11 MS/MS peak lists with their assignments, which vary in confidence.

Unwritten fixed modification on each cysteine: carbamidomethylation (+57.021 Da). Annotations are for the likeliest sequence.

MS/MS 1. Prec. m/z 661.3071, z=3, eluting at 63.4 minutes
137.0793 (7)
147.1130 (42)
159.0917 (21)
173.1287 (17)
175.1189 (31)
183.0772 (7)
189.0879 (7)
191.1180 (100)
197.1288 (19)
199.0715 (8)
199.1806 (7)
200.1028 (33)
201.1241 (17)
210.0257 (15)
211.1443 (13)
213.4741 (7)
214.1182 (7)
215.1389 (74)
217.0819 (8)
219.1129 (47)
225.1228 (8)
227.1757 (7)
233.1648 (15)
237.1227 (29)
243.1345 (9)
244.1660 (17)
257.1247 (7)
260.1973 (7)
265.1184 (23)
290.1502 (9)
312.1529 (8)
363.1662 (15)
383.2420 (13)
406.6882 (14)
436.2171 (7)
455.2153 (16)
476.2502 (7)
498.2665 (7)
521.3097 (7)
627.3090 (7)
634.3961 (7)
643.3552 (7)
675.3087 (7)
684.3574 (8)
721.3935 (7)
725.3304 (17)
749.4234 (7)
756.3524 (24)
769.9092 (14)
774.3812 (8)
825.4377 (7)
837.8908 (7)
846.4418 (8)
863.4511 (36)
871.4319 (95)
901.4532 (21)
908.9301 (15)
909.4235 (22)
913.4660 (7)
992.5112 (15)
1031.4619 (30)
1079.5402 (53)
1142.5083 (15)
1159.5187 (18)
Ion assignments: y1 +K 147.11, y3 +HV 383.24, y4 +D 498.27, y5 +E 627.31, y6 +F 774.38, y7 +P 871.43, y7^2 436.22, y8 +C 1031.46, y9 +Q 1159.52, b2 +AF 219.11, b3 +A 290.15, y13-H2O^2 837.89, a2 191.12, internal AQY 363.17, internal AQYL 476.25, internal PFEDHV 725.33
Suggested sequence: AFAQYLQ(deam)QCPFEDHVK [0.45]; AFAQ(deam)YLQQCPFEDHVK [0.45]; AFAQYLQQCPFEDHVK isolated at M+1 [0.05]

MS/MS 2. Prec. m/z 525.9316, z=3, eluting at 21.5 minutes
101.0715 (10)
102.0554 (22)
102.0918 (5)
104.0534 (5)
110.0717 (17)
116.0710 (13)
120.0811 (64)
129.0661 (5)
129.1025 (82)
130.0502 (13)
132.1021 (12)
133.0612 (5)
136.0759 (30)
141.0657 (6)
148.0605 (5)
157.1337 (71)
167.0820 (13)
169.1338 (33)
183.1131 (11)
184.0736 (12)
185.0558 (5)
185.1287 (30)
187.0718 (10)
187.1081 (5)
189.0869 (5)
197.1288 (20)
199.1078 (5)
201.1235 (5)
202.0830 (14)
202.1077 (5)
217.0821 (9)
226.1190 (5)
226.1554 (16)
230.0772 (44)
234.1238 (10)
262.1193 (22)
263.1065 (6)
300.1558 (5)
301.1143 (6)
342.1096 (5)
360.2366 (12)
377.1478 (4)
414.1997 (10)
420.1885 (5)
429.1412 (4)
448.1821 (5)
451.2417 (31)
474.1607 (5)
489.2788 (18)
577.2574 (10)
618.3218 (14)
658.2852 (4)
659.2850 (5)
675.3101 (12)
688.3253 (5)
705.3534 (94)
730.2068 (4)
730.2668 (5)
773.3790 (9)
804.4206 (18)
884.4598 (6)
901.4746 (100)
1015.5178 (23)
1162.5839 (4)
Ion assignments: y3 +RGK 360.24, y4 +E 489.28, y5 +E 618.32, y6 +S 705.35, y7 +V 804.42, y8 +P 901.47, y8^2 451.24, y9 +N 1015.52, y10 +F 1162.58, b2 +LA 185.13, b3 +D 300.16, b4 +N 414.20, b6 +FN 675.31, y1-H2O 129.10, y2-NH3 187.11, y6-NH3 688.33, b6-NH3 658.29, a2 157.13, internal PV-CO 169.13, internal AD 187.07, internal SE-CO 189.09, internal PV 197.13, internal DN-CO 202.08, internal SE 217.08, internal DN 230.08, internal NF-CO 234.12, internal NF 262.12, internal ADN 301.11, internal DNF 377.15, internal ADNF 448.18, immonium E 102.06, immonium F 120.08
Suggested sequence: LADNFNPVSEERGK [0.99]
Error: +2.6 ppm
Order not shown by the fragments: L1-A2, R12-K14

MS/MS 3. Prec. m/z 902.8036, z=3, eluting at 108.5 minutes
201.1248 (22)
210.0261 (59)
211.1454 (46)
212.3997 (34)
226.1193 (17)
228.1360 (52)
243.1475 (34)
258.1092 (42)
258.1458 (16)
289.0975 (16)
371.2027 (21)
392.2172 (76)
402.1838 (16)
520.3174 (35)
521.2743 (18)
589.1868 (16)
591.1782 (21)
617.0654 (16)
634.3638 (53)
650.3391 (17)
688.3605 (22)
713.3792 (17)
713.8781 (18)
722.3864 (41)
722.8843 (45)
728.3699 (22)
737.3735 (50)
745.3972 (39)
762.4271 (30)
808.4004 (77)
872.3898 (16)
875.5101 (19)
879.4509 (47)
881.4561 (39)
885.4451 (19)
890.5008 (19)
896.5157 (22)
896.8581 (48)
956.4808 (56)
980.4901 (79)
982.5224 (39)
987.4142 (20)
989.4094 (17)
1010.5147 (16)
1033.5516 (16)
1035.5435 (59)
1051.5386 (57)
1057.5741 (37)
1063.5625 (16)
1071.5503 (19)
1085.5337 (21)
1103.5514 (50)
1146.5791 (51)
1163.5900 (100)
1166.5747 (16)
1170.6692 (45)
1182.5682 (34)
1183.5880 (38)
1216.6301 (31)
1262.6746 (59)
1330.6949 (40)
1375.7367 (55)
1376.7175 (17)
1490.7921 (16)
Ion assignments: y3 +PLY 392.22, y4 +K 520.32, y5 +N 634.36, y6 +Q 762.43, y7 +I 875.51, y8 +C 1035.54, y9 +Q 1163.59, y10 +V 1262.67, y11 +L 1375.74, y12^2 +N 745.40, y19^2 1146.58, b8 885.45, b9 +A 956.48, b10 +F 1103.55, b11 +L 1216.63, b12 +N 1330.69, b13^2 +L 722.39, y20-NH3^2 1166.57, b10-H2O 1085.53, b13-H2O^2 713.38, b13-NH3^2 713.88, a2 201.12, internal PL 211.15, internal LN 228.14, internal NK 243.15, internal QC 289.10, internal QCI 402.18, b13^2 isotope 722.88
Suggested sequence: EVKGDLENAFLNLVQCIQNKPLY isolated at M+1 [0.85]
Order not shown by the fragments: E1-G4, D5-N8, P21-Y23

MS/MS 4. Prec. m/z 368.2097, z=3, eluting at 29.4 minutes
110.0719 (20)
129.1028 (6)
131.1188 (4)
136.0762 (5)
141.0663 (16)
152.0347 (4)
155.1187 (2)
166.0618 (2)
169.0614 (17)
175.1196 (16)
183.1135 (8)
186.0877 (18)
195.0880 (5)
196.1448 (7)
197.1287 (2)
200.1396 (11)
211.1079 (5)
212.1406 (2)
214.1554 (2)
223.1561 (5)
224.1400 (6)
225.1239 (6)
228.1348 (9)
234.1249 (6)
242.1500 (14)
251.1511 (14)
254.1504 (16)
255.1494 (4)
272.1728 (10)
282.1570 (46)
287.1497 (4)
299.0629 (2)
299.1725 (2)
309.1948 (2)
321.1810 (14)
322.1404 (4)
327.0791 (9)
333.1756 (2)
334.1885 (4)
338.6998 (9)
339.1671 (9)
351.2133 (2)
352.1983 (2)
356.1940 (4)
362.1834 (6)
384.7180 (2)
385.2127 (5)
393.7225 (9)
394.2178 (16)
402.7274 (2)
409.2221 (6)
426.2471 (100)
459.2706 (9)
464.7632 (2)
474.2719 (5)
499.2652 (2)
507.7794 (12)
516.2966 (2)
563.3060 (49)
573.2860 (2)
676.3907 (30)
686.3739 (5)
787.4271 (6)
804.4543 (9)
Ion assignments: y1 +R 175.12, y2 +P 272.17, y4 +GP 426.25, y5 +H 563.31, y5^2 282.16, y6 +L 676.39, y6^2 338.70, y7 +Q 804.45, y7^2 402.73, y8^2 +I 459.27, y9^2 +N 516.30, b2 +AN 186.09, b3 +I 299.17, y2-NH3 255.15, y3-H2O 351.21, y3-NH3 352.20, y7-NH3 787.43, y7-NH3^2 394.22, y9-NH3^2 507.78, b2-NH3 169.06, b4-H2O 409.22, internal HG 195.09, internal NI-CO 200.14, internal IQ-CO 214.16, internal LH-CO 223.16, internal NI 228.13, internal IQ 242.15, internal LH 251.15, internal NIQ 356.19, immonium H 110.07
Suggested sequence: ANIQLHGPPR [0.99]
Error: +2.7 ppm
Order not shown by the fragments: G7-P8

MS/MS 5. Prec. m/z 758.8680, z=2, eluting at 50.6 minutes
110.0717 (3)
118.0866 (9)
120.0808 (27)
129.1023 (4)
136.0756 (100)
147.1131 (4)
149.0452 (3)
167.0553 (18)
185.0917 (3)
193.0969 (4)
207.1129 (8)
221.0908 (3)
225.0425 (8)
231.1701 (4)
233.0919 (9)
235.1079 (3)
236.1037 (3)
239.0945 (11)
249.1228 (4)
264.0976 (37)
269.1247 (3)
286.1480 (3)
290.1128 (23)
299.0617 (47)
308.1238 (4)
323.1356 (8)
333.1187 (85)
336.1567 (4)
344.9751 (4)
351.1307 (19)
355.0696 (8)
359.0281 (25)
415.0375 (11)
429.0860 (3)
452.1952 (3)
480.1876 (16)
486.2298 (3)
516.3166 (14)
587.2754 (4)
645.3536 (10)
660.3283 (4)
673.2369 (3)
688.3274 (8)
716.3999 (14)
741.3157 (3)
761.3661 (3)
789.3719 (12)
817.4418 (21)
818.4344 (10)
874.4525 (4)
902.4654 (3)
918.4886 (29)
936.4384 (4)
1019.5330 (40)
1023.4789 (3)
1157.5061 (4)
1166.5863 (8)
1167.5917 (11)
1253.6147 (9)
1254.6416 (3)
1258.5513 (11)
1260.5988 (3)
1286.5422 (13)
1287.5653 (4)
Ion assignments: y1 +V 118.09, y2 +I 231.17, y4 +RE 516.32, y5 +E 645.35, y6 +A 716.40, y7 +T 817.44, y8 +T 918.49, y9 +T 1019.53, y10 +F 1166.59, y11 +S 1253.61, b2 +(carb)-GY 264.10, b3 +S 351.13, b10 1157.51, b11 +E 1286.54, b3-H2O 333.12, b4-H2O 480.19, a2 236.10, a3 323.14, internal SF-CO 207.11, internal SF 235.11, internal FT 249.12, internal ER 286.15, internal SFT 336.16, internal AERE 486.23, immonium F 120.08, immonium Y 136.08
Suggested sequence: (carb)-GYSFTTTAEREIV [0.99]
Error: +0.6 ppm
Order not shown by the fragments: G1-Y2

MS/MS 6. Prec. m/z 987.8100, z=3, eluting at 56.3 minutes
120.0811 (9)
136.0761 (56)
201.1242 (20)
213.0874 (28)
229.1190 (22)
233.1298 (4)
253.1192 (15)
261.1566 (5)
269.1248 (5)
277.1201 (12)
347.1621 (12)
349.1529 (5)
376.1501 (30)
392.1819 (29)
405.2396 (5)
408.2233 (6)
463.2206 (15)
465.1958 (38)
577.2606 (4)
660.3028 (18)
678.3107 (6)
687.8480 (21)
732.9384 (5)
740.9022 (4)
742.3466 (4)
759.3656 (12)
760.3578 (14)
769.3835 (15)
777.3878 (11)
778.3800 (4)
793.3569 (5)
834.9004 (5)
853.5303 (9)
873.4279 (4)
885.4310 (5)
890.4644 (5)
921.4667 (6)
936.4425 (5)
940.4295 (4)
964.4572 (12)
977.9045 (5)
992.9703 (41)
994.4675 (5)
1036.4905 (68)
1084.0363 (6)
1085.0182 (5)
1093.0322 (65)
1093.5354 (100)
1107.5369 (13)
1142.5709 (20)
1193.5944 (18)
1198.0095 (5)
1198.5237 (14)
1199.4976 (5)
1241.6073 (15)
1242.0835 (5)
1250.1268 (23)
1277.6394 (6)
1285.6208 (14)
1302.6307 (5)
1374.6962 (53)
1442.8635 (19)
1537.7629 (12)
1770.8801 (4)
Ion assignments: y7 921.47, y8 +D 1036.49, y9 +A 1107.54, y11 +GI 1277.64, y12 +P 1374.70, y12^2 687.85, y13 +Y 1537.76, y13^2 769.38, y14^2 +M 834.90, y15^2 +T 885.43, y17^2 +GT 964.46, y18^2 +G 992.97, y20^2 +LS 1093.03, y21^2 +V 1142.57, y23^2 +NT 1250.13, y24^2 +A 1285.62, b2 +DL 229.12, b3 +Y 392.18, b4 +A 463.22, b5 +N 577.26, b6 +T 678.31, b7 +V 777.39, b8 +L 890.46, y20-H2O^2 1084.04, y23-NH3^2 1241.61, b6-H2O 660.30, b7-H2O 759.37, b7-NH3 760.36, b8-NH3 873.43, a2 201.12, immonium Y 136.08, y20^2 isotope 1093.54
Suggested sequence: DLYANTVLSGGTTMYPGIADRM(ox)QKEIT [0.90]
Error: -6.0 ppm
Order not shown by the fragments: D1-L2, G11-T12, G17-I18, R21-T27

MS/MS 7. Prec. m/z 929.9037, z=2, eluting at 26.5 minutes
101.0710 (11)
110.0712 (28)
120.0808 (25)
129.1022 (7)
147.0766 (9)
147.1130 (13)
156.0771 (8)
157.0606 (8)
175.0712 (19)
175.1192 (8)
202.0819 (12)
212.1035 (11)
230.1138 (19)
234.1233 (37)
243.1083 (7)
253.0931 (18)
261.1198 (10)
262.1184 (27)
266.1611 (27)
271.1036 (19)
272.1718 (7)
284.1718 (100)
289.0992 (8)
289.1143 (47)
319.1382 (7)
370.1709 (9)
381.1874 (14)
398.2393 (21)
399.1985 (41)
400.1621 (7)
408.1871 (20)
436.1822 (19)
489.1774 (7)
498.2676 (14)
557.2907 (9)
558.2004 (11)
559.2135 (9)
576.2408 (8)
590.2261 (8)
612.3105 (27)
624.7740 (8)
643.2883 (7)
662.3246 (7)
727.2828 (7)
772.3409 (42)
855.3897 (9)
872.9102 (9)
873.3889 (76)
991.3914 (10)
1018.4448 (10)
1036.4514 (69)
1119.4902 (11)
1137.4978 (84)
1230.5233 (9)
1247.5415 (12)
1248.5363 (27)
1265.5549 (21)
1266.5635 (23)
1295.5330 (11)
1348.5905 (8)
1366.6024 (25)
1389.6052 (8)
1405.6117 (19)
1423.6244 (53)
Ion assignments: y1 +K 147.11, y2 +H 284.17, y3 +D 399.20, y4 +V 498.27, y5 +N 612.31, y6 +C 772.34, y7 +T 873.39, y8 +Y 1036.45, y9 +T 1137.50, y10 +Q 1265.55, y11 +T 1366.60, y12 +G 1423.62, b2 +SS 175.07, b3 +N 289.11, b4 +F 436.18, y1-H2O 129.10, y2-H2O 266.16, y3-H2O 381.19, y8-H2O 1018.44, y9-H2O 1119.49, y10-H2O 1247.54, y10-NH3 1248.54, y10-NH3^2 624.77, y11-H2O 1348.59, y12-H2O 1405.61, b2-H2O 157.06, b3-H2O 271.10, b6-H2O 576.24, a2 147.08, a3 261.12, a4 408.19, internal SN 202.08, internal TQ-H2O 212.10, internal TQ 230.11, internal NF-CO 234.12, internal DH 253.09, internal NF 262.12, internal NFG 319.14, internal CNVD 489.18, immonium Q 101.07, immonium H 110.07, immonium F 120.08, y10 isotope 1266.56
Suggested sequence: SSNFGTQTYTCNVDHK [0.99]
Error: -1.3 ppm
Order not shown by the fragments: none

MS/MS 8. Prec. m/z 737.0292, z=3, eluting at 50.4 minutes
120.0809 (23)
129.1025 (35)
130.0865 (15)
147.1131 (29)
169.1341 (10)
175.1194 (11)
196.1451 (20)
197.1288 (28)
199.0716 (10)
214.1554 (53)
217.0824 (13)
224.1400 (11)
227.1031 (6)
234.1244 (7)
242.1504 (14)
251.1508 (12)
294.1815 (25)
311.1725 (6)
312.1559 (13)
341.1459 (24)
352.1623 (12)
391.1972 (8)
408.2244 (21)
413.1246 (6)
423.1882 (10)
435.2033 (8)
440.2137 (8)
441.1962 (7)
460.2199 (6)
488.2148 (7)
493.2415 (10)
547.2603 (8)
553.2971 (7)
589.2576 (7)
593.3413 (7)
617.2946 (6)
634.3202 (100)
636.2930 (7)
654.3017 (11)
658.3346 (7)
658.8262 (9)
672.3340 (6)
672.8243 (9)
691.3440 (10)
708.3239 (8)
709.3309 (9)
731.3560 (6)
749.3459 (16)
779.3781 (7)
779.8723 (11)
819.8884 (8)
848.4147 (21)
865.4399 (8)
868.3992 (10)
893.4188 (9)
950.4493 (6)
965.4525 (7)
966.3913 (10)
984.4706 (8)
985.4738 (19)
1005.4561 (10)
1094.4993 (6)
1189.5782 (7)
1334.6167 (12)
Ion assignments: y1 +K 147.11, y2 +F 294.18, y3 +N 408.22, y5 +PE 634.32, y6 +D 749.35, y7 +V 848.41, y8 +H 985.47, y8^2 493.24, y13^2 819.89, y16^2 +SEL 984.47, b2 +QL 242.15, b7 868.40, y1-H2O 129.10, y1-NH3 130.09, y3-NH3 391.20, y5-NH3 617.29, b2-H2O 224.14, b3-H2O 311.17, b3-NH3 312.16, b4-H2O 440.21, b4-NH3 441.20, b5-H2O 553.30, b6-NH3 691.34, b8-NH3 966.39, b9-NH3 1094.50, b9-H2O^2 547.26, b11-H2O^2 672.33, b11-NH3^2 672.82, b13-H2O^2 779.38, b13-NH3^2 779.87, a2 214.16, prec-NH3^3 731.36, internal SE-H2O 199.07, internal SE 217.08, internal PE 227.10, internal LH 251.15, internal PEN 341.15, internal HVD 352.16, internal HCD 413.12, internal PENF 488.21, immonium F 120.08
Suggested sequence: QLSELHCDKLHVDPENFK [0.99]
Error: +1.1 ppm
Order not shown by the fragments: Q1-L2, S3-L5, H6-C7, D8-L10, P14-E15

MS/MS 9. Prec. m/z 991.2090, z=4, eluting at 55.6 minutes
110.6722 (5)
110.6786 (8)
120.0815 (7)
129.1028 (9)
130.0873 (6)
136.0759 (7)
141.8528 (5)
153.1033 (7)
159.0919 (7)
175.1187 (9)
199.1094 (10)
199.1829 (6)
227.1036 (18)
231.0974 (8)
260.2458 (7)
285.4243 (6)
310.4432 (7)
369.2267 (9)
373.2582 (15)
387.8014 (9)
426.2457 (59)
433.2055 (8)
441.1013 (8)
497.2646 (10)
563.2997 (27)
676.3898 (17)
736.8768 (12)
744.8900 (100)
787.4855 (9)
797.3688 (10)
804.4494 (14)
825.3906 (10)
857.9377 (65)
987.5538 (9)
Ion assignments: y1 +R 175.12, y3 +PP 369.23, y4 +G 426.25, y5 +H 563.30, y6 +L 676.39, y7 +Q 804.45, y14^2 744.89, y16^2 +PE 857.94, internal PE-CO 199.11, internal PE 227.10, immonium F 120.08, immonium Y 136.08, immonium W 159.09
Suggested sequence: (ac)-EFKVDSDDQWGEYSCVFLPEPMGTANIQLHGPPR [0.60]

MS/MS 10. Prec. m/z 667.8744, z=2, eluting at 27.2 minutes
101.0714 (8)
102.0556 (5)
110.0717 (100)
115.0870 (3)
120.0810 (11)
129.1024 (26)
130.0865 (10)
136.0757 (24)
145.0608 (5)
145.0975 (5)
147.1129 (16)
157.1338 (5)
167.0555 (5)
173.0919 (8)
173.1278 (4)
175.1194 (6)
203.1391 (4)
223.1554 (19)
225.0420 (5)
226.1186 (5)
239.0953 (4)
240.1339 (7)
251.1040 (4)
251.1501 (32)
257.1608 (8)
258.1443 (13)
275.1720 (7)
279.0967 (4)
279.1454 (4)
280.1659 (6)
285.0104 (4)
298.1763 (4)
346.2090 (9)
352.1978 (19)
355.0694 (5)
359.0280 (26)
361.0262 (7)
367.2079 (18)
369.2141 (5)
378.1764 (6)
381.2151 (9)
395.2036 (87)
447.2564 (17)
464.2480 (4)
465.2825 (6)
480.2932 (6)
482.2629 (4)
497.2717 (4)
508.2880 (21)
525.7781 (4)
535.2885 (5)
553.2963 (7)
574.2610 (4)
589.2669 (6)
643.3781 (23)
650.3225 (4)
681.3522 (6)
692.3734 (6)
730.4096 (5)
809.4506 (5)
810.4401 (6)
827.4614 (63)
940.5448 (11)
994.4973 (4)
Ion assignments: y1 +K 147.11, y2 +Q 275.17, y3 +A 346.21, y4 +T 447.26, y6 +PV 643.38, y7 +S 730.41, y8 +P 827.46, y9 +L 940.54, b1 +(carb)-T 145.06, b2 +I 258.14, b3 +H 395.20, b4 +L 508.29, b6 +PS 692.37, y1-H2O 129.10, y1-NH3 130.09, y2-H2O 257.16, y8-H2O 809.45, y8-NH3 810.44, b2-H2O 240.13, a3 367.21, a4 480.29, internal TA-CO 145.10, internal TA 173.09, internal IH-CO 223.16, internal IH 251.15, internal LPS-H2O 280.17, internal LPS 298.18, internal PVTA 369.21, internal PSPV 381.22, internal PSPVT 482.26, internal PVTAQ 497.27, internal PSPVTA 553.30, immonium Q 101.07, immonium H 110.07
Suggested sequence: (carb)-TIHLPSPVTAQK [0.99]
Error: -0.9 ppm
Order not shown by the fragments: P7-V8

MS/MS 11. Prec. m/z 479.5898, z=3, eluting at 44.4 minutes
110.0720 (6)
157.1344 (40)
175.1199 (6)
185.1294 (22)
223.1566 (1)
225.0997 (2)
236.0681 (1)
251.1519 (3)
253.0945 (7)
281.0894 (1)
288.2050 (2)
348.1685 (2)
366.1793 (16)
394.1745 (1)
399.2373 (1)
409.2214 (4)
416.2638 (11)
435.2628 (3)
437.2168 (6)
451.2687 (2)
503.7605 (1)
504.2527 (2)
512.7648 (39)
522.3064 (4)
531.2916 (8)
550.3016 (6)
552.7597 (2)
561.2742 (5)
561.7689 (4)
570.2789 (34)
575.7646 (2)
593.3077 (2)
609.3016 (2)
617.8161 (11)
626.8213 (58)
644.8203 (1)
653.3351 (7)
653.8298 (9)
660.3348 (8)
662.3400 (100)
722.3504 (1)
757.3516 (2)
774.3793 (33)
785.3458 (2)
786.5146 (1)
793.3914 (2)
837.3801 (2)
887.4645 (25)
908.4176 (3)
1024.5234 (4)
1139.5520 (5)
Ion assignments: y1 +R 175.12, y2 +L 288.21, y3 +Q 416.26, y4 +D 531.29, y5 +E 660.33, y6 +N 774.38, y7 +L 887.46, y8 +H 1024.52, y8^2 512.76, y9 +D 1139.55, y9^2 570.28, y10^2 +I 626.82, y11^2 +A 662.34, b2 +LA 185.13, b5 +IDH 550.30, y3-NH3 399.24, y6-NH3 757.35, y8-H2O^2 503.76, y8-NH3^2 504.25, y9-H2O^2 561.27, y9-NH3^2 561.77, y10-H2O^2 617.82, y11-H2O^2 653.34, y11-NH3^2 653.83, a2 157.13, a5 522.31, internal HL-CO 223.16, internal DH-CO 225.10, internal HL 251.15, internal DH 253.09, internal IDH 366.18, internal AIDH 437.22, immonium H 110.07
Suggested sequence: LAIDHLNEDQLR [0.99]
Error: +3.9 ppm
Order not shown by the fragments: none

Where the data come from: The origin of the sample is Homo sapiens. The data were collected using HCD fragmentation.